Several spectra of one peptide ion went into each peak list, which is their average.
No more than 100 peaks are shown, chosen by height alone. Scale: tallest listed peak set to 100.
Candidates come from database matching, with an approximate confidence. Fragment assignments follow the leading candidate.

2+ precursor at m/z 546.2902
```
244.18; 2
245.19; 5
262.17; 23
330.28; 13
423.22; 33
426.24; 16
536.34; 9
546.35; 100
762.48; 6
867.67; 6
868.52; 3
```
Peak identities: 262.17: y2, 867.67: y7, 244.18: y2-H2O, 245.19: y2-NH3, 762.48: y6-H2O, 423.22: b4-H2O, 536.34: b5-H2O, 868.52: y7 isotope
Top hit: Q(-17.03)LSELIYSR (90%)
Intensity explained: 40%
Bonds covered: 2 of 8
Species: Escherichia coli
Order taken from the database: Q1-L2, S3-Y7, S8-R9

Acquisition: The sample was obtained from Escherichia coli. Fragmentation was done with HCD. Low-resolution MS/MS; allow 0.5 m/z on fragment masses.